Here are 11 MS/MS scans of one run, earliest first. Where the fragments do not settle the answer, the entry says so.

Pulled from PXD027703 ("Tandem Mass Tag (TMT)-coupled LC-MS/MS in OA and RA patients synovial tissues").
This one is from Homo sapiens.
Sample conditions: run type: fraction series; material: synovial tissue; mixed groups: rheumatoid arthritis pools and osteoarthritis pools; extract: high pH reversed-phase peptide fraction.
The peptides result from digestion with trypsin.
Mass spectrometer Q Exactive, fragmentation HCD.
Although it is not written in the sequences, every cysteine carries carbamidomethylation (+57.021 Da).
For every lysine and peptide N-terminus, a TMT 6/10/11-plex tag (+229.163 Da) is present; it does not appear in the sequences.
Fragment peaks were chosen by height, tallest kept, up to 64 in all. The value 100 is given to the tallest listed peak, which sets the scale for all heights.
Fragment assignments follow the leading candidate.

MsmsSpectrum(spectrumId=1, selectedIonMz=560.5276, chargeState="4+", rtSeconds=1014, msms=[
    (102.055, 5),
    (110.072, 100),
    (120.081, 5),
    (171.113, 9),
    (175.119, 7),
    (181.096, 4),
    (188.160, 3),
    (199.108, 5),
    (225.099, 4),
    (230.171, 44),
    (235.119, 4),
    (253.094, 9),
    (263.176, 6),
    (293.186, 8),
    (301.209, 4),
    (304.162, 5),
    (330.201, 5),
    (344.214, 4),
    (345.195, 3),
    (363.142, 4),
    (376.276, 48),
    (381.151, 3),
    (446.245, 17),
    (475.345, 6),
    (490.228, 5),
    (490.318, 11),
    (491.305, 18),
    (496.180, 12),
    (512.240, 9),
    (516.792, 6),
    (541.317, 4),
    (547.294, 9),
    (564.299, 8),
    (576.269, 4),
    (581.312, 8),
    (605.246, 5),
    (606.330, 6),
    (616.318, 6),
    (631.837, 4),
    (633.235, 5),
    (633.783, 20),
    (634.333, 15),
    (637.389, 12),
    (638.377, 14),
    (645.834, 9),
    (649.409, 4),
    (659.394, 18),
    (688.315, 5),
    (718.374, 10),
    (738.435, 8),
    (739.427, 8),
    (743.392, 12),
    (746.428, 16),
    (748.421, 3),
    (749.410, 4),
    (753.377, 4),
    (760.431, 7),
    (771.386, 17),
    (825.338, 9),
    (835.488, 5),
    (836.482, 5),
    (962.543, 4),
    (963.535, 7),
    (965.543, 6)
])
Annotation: {"y1 +K": 376.28, "y2 +N(deam)": 491.31, "y3 +F": 638.38, "y4 +T": 739.43, "y5 +P": 836.48, "b2 +TD": 446.25, "b3 +T": 547.29, "b4 +S": 634.33, "b5 +H": 771.39, "b7++ +HD": 512.24, "b8++ +Q": 576.27, "b9++ +D": 633.78, "b4-H2O": 616.32, "b5-H2O": 753.38, "a4": 606.33, "a5": 743.39, "int PT-CO": 171.11, "int PT-H2O": 181.10, "int PT": 199.11, "int SH": 225.10, "int HP": 235.12, "int HD": 253.09, "int HDQ": 381.15, "int HDQD": 496.18, "imm(H)": 110.07, "imm(F)": 120.08, "intact tag": 230.17}
Proposed peptides:
1) TDTSHHDQDHPTFN(deam)K | favoured, 80%
2) TDTSHHDQDHPTFNK picked at isotope +1 | outside chance, 20%
Either deamidation, or the instrument picked a heavier isotope.

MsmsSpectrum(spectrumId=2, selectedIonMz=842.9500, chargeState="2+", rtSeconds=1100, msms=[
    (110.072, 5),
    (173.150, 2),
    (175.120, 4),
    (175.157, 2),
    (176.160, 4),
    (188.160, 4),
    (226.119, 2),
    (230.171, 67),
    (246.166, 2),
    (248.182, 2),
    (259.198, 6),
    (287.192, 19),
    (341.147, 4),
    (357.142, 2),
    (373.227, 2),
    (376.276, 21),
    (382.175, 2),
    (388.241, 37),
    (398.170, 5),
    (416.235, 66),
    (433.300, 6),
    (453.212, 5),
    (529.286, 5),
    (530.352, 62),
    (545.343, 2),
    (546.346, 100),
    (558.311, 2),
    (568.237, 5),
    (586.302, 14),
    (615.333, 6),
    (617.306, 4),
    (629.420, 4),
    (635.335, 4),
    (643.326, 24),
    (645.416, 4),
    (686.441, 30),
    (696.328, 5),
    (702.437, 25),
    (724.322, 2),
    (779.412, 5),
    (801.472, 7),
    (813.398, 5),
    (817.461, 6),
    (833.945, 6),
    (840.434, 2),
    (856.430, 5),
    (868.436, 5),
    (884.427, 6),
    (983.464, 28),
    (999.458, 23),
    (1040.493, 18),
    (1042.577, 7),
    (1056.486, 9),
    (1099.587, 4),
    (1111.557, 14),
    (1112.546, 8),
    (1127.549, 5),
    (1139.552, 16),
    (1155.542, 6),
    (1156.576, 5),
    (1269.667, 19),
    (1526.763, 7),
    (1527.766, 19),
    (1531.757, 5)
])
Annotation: {"y1 +K": 376.28, "y2 +G": 433.30, "y3 +P(ox)": 546.35, "y4 +V": 645.42, "y5 +G": 702.44, "y6 +D": 817.46, "y9 +PGA": 1042.58, "y10 +G": 1099.59, "y12 +P(ox)G": 1269.67, "y12++": 635.34, "b1 +G": 287.19, "b2 +E": 416.24, "b3 +P(ox)": 529.29, "b4 +G": 586.30, "b5 +G": 643.33, "b8 +PGA": 868.44, "b9 +D": 983.46, "b10 +G": 1040.49, "b11 +V": 1139.55, "a1": 259.20, "a2": 388.24, "a4": 558.31, "a5": 615.33, "a11": 1111.56, "parent-H2O++": 833.95, "int PGA": 226.12, "int PGAD": 341.15, "int EP(ox)GG": 357.14, "int P(ox)GGPG": 382.18, "int PGADG": 398.17, "int P(ox)GGPGA": 453.21, "intact tag": 230.17}
Proposed peptides:
1) GEP(ox)GGPGADGVP(ox)GK | uncertain, 40%
2) GEP(ox)GGP(ox)GADGVPGK | outside chance, 35%
Positional isomers that this scan does not fully resolve.

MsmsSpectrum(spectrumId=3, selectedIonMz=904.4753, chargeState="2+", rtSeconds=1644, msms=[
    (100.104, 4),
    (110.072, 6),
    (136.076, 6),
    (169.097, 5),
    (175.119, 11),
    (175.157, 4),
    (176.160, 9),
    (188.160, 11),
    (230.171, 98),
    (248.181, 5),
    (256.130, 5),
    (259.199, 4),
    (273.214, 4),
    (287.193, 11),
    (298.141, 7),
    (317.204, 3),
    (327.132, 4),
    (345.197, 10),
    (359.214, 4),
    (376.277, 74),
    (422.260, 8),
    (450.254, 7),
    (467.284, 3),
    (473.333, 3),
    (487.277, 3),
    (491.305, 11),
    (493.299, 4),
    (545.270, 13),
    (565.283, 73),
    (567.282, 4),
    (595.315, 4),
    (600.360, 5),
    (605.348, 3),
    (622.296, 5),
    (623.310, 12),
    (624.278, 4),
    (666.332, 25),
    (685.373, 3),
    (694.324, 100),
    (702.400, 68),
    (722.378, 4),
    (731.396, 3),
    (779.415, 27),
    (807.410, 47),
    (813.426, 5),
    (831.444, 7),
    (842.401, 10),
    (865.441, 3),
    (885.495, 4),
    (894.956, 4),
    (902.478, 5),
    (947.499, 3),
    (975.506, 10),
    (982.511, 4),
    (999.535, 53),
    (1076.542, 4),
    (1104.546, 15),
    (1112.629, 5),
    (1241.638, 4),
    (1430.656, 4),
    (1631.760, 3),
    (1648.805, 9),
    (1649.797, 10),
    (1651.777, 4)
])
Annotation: {"y1 +K": 376.28, "y2 +D": 491.31, "y3 +N": 605.35, "y4 +P": 702.40, "y5 +E": 831.44, "y6 +A": 902.48, "y7 +P": 999.54, "y8 +I": 1112.63, "b1 +G": 287.19, "b2 +Y": 450.25, "b3 +D": 565.28, "b4 +E": 694.32, "b5 +I": 807.41, "b7 +PA": 975.51, "b8 +E": 1104.55, "b11 +PND": 1430.66, "y4-NH3": 685.37, "y5-H2O": 813.43, "y7-NH3": 982.51, "a1": 259.20, "a2": 422.26, "a4": 666.33, "a5": 779.42, "a8": 1076.54, "parent-NH3++": 894.96, "int PA": 169.10, "int PAE": 298.14, "int PND": 327.13, "imm(Y)": 136.08, "intact tag": 230.17}
Proposed peptides:
1) GYDEIPAEPNDK picked at isotope +2 | secure, 99%
Elemental formula: C74[13C]8H126N16[15N]2O27
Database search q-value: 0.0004
Stretches of unproven order: none

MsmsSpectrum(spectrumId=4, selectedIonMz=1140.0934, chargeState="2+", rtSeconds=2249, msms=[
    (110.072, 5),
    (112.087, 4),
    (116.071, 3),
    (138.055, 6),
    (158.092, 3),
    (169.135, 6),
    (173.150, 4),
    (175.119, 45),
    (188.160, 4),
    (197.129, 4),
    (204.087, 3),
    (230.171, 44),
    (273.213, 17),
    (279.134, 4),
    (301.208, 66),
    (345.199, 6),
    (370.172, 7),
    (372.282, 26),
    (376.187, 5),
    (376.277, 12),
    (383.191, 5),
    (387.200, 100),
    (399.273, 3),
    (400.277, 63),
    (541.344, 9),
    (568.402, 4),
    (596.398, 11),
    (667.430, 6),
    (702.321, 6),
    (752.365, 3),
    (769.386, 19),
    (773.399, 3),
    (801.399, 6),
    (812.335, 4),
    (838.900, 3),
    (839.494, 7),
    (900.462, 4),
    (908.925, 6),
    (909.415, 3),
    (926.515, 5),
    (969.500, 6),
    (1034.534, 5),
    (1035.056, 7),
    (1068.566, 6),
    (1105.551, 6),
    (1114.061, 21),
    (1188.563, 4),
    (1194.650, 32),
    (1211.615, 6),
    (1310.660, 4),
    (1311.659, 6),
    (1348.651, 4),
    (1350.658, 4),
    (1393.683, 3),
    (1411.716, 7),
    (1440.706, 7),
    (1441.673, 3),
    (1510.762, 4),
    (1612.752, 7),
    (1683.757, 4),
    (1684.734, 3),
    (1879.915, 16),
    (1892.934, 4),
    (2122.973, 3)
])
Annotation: {"y1 +R": 175.12, "y3 +PD": 387.20, "y7": 769.39, "y9 +TV": 969.50, "y10 +V": 1068.57, "y12 +NE": 1311.66, "y13 +E": 1440.71, "y15 +GD": 1612.75, "y18 +PVA": 1879.92, "b1 +A": 301.21, "b2 +V": 400.28, "b4 +PV": 596.40, "b5 +A": 667.43, "b7 +GD": 839.49, "b10 +ENE": 1211.62, "b12 +VT": 1411.72, "y1-NH3": 158.09, "y3-NH3": 370.17, "y7-NH3": 752.37, "a1": 273.21, "a2": 372.28, "a4": 568.40, "int VP-CO": 169.14, "int VP": 197.13, "int PGLD": 383.19, "imm(R-NH3)": 112.09, "intact tag": 230.17}
Proposed peptides:
1) AVPVAGDENEVTVPGLDPDR | secure, 99%
Elemental formula: C95[13C]4H160N25[15N]O35
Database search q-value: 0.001
Specificity: one end was not made by the enzyme
Stretches of unproven order: P3-V4, G6-D7, N9-E10, P14-D17, P18-D19

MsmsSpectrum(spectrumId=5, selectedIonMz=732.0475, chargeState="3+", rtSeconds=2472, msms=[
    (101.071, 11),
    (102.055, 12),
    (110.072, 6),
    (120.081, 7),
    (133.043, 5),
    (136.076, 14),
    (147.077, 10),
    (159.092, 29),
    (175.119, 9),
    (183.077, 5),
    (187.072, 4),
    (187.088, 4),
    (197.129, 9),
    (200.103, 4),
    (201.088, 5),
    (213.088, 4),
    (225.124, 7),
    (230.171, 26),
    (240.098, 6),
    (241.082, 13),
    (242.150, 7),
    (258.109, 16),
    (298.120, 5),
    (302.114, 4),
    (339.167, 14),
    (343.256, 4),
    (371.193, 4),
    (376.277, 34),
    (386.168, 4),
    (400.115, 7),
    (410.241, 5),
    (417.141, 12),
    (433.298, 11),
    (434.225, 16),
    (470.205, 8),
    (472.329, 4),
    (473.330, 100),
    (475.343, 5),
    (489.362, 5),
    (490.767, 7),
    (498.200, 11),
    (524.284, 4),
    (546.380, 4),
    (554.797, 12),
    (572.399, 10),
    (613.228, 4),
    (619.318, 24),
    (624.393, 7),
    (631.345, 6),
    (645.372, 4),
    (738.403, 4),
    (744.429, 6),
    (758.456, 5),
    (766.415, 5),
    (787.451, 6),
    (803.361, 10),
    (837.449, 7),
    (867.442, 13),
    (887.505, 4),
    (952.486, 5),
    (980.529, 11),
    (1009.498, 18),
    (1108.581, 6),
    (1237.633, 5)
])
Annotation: {"y1 +Q": 147.08, "b1 +L": 343.26, "b4 +HEE": 738.40, "b5 +E": 867.44, "b5++": 434.23, "b6 +I": 980.53, "b6++": 490.77, "b7 +Q": 1108.58, "b7++": 554.80, "b8 +E": 1237.63, "b8++": 619.32, "y2-H2O": 258.11, "y3-H2O": 386.17, "int EIQ": 371.19, "imm(Q)": 101.07, "imm(E)": 102.06, "imm(H)": 110.07, "intact tag": 230.17}
Proposed peptides:
1) LHEEEIQELQAQIQEQ | favoured, 80%

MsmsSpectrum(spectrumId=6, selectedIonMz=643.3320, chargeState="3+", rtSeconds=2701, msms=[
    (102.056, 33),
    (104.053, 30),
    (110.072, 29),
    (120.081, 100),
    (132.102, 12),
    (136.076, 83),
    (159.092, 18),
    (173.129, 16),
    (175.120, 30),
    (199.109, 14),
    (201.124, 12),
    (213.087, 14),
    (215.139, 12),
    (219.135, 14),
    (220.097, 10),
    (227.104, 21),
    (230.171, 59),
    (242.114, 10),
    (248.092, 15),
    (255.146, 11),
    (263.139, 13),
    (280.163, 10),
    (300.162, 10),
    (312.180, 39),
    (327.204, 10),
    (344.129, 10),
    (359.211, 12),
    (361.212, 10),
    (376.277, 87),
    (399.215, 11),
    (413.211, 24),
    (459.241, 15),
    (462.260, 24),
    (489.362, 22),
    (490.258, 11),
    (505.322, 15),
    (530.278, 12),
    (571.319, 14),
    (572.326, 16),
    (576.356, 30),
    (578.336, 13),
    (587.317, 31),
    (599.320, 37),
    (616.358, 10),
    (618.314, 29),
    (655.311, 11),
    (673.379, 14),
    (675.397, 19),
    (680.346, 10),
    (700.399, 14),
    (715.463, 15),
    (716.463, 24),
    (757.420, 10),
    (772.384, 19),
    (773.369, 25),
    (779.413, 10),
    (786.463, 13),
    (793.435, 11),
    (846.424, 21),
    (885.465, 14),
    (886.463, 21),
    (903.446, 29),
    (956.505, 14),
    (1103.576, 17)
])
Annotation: {"y1 +R": 175.12, "y6": 772.38, "y7 +I": 885.47, "y8 +A": 956.51, "y9 +F": 1103.58, "b1 +M": 361.21, "b2 +T": 462.26, "b3 +H": 599.32, "b3++": 300.16, "b5++ +PE": 413.21, "y2-NH3": 255.15, "a3": 571.32, "imm(E)": 102.06, "imm(M)": 104.05, "imm(H)": 110.07, "imm(F)": 120.08, "intact tag": 230.17}
Proposed peptides:
1) MTHPEFAIEEELPR | secure, 99%
Elemental formula: C83[13C]4H135N20[15N]O26S
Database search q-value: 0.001
Specificity: one end was not made by the enzyme
Stretches of unproven order: P4-E5, E9-P13

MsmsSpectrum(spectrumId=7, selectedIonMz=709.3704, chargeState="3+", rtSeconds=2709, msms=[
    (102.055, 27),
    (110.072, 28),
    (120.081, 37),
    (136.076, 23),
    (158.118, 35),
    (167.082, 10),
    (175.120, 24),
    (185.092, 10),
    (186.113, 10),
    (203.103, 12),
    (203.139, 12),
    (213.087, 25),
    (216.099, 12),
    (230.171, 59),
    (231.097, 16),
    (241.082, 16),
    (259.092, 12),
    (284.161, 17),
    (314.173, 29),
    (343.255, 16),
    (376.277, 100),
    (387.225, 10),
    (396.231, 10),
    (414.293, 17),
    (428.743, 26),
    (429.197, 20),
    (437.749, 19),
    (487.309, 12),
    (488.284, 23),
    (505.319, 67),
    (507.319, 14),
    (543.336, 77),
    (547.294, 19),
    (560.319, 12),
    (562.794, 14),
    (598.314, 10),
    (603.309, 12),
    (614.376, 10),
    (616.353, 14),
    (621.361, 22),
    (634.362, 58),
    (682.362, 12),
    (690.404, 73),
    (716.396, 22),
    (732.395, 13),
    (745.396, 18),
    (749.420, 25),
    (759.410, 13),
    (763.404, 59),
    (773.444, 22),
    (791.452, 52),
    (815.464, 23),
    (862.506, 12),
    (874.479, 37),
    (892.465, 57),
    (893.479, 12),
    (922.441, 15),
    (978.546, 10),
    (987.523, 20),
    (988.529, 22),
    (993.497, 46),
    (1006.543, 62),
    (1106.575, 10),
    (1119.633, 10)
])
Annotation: {"y1 +R": 175.12, "y4 +IAE": 488.28, "y5 +D": 603.31, "y6 +I": 716.40, "y7 +V": 815.46, "b3 +TES": 547.29, "b6 +YPD": 922.44, "imm(E)": 102.06, "imm(Y)": 136.08, "intact tag": 230.17}
Proposed peptides:
1) TESYPDSSTLVIDIAER picked at isotope +1 | probable, 90%
Elemental formula: C89[13C]4H150N21[15N]O34
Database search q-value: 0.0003
Stretches of unproven order: T1-S3, Y4-D6, S7-L10, I14-E16

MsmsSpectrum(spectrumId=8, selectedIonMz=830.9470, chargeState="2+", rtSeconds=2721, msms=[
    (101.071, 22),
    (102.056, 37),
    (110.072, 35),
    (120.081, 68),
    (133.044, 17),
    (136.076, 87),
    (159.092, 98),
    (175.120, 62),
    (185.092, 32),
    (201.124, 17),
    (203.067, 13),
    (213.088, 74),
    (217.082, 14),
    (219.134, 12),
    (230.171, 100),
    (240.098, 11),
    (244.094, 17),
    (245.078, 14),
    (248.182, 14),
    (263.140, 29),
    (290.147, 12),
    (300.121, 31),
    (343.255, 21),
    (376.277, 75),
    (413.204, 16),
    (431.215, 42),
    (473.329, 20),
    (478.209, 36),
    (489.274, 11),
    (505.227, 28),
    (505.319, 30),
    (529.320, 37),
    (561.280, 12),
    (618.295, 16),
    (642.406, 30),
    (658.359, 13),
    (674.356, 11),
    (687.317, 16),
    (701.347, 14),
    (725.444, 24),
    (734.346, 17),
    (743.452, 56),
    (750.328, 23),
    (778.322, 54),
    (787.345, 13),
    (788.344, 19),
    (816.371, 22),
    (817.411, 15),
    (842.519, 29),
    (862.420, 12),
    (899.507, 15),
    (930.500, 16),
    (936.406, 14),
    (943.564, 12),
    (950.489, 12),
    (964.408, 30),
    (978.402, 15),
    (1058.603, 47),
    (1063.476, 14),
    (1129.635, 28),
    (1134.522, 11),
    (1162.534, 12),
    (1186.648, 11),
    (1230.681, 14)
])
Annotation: {"y2 +SL": 219.13, "y4 +PD": 431.22, "b1 +L": 343.26, "b3 +GE": 529.32, "b4 +L": 642.41, "b5 +T": 743.45, "b6 +V": 842.52, "b7 +T": 943.56, "b8 +D": 1058.60, "b9 +A": 1129.64, "b10 +T": 1230.68, "y2-H2O": 201.12, "y4-H2O": 413.20, "b5-H2O": 725.44, "int PDS": 300.12, "imm(E)": 102.06, "intact tag": 230.17}
Proposed peptides:
1) LGELTVTDATPDSL | secure, 99%
Elemental formula: C69[13C]4H122N15[15N]O27
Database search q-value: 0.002
Specificity: one end was not made by the enzyme
Stretches of unproven order: G2-E3, P11-D12, S13-L14

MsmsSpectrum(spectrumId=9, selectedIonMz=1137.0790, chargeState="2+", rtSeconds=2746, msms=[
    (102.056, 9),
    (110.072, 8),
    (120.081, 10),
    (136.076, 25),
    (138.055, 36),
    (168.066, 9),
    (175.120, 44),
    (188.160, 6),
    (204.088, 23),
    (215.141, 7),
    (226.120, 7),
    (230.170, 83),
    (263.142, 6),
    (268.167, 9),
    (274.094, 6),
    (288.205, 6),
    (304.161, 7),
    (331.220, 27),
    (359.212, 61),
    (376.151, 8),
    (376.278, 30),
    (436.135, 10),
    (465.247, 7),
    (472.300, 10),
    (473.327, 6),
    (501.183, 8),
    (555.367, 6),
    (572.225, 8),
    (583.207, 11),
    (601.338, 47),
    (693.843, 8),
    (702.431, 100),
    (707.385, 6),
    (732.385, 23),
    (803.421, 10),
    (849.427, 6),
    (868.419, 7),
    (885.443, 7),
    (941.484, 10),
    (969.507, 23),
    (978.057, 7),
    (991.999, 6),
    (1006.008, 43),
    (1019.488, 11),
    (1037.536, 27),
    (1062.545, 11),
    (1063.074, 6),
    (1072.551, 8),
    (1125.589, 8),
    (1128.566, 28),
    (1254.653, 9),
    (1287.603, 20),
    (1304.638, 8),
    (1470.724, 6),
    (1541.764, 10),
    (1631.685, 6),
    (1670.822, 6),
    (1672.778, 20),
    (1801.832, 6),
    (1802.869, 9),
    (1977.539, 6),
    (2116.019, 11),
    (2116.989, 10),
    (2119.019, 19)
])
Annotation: {"y2 +IM": 263.14, "y9": 969.51, "y11 +ER": 1254.65, "y13 +SE": 1470.72, "y14 +A": 1541.76, "y15 +M": 1672.78, "y16 +E": 1801.83, "b1 +E": 359.21, "b2 +I": 472.30, "b3 +E": 601.34, "b4 +M": 732.39, "b5 +A": 803.42, "b7 +SE": 1019.49, "b9 +ER": 1304.64, "b13++": 849.43, "b15++ +AL": 941.48, "b16++ +E": 1006.01, "b17++ +I": 1062.55, "b9-NH3": 1287.60, "a1": 331.22, "parent-NH3++": 1128.57, "int PPAQA": 465.25, "imm(E)": 102.06, "intact tag": 230.17}
Proposed peptides:
1) EIEMASEERPPAQALEIM | secure, 99%
Elemental formula: C94[13C]4H162N23[15N]O33S2
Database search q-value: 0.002
Specificity: one end was not made by the enzyme
Stretches of unproven order: S6-E7, E8-R9, P10-Q13, A14-L15

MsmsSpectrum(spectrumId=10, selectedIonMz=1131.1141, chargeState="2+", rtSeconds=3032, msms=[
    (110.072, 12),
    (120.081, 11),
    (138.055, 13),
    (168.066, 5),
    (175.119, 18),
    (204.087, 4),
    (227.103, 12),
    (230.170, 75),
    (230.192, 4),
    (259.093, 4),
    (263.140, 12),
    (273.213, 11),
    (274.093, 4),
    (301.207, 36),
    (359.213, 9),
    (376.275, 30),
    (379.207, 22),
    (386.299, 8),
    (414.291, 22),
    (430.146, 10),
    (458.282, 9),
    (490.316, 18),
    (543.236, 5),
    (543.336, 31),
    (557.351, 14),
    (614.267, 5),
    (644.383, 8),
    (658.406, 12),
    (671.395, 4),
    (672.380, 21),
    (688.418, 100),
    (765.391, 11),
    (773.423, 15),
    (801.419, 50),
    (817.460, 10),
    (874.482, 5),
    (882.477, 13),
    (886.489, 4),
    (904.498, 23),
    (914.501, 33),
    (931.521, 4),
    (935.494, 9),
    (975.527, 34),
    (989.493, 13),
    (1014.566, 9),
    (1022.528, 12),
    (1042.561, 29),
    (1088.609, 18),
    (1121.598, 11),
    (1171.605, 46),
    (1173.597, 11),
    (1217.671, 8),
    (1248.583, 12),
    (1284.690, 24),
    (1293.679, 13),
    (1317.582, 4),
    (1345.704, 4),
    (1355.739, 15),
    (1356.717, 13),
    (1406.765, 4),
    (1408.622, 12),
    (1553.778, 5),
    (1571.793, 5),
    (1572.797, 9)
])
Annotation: {"y1 +K": 376.28, "y2 +N": 490.32, "y4 +PT": 688.42, "y5 +E": 817.46, "y6 +S": 904.50, "y7 +A": 975.53, "y8 +I": 1088.61, "y9 +E": 1217.67, "y10 +Q": 1345.70, "b1 +A": 301.21, "b2 +I": 414.29, "b3 +E": 543.34, "b4 +E": 672.38, "b5 +E": 801.42, "b6 +L": 914.50, "b7 +Q": 1042.56, "b8 +E": 1171.61, "b9 +I": 1284.69, "b10 +A": 1355.74, "b12 +SE": 1571.79, "y4-NH3": 671.40, "y6-H2O": 886.49, "b12-H2O": 1553.78, "a1": 273.21, "a2": 386.30, "a4": 644.38, "a5": 773.42, "a7": 1014.57, "parent-NH3++": 1121.60, "int EP": 227.10, "int EE": 259.09, "intact tag": 230.17, "b12 13C": 1572.80}
Proposed peptides:
1) AIEEELQEIASEPTNK picked at isotope +2 | secure, 99%
Elemental formula: C92[13C]8H165N21[15N]2O35
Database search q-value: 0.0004
Stretches of unproven order: P13-T14

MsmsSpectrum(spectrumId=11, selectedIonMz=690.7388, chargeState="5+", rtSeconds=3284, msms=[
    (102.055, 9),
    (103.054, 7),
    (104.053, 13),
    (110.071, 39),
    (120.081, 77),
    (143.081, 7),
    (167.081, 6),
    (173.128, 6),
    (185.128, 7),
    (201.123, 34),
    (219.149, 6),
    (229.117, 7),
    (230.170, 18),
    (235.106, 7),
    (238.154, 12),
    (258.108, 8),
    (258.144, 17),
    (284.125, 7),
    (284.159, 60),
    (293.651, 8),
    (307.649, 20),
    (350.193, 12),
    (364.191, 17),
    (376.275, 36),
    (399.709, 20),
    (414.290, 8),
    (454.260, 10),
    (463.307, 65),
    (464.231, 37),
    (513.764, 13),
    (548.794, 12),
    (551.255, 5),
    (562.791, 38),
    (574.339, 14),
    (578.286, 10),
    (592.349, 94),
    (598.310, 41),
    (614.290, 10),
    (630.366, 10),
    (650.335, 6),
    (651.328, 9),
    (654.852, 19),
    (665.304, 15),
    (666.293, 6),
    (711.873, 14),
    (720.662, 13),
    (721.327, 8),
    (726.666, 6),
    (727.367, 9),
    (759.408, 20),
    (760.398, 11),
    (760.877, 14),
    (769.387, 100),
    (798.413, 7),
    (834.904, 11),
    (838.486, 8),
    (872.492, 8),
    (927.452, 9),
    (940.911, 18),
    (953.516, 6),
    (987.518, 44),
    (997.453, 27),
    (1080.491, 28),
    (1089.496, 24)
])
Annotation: {"y1 +K": 376.28, "y2 +S": 463.31, "y3 +E": 592.35, "y5 +FV": 838.49, "y6 +D": 953.52, "b2 +SH": 454.26, "b3 +C": 614.29, "b3++": 307.65, "b4 +I": 727.37, "b4++": 364.19, "b5 +A": 798.41, "b5++": 399.71, "b6 +E": 927.45, "b6++": 464.23, "b7++ +V": 513.76, "b8++ +E": 578.29, "y3-H2O": 574.34, "int AA": 143.08, "int SL-CO": 173.13, "int IA": 185.13, "int SL": 201.12, "int EV": 229.12, "int AAD": 258.11, "int PAD": 284.13, "imm(E)": 102.06, "imm(M)": 104.05, "imm(H)": 110.07, "imm(F)": 120.08, "intact tag": 230.17}
Proposed peptides:
1) SHCIAEVENDEM(ox)PADLPSLAADFVESK picked at isotope +1 | uncertain, 50%
2) SHCIAEVEN(deam)DEM(ox)PADLPSLAADFVESK | outside chance, 20%
3) SHCIAEVEN(deam)DEMPADLP(ox)SLAADFVESK | outside chance, 5%
4) SHCIAEVEN(deam)DEMP(ox)ADLPSLAADFVESK | outside chance, 5%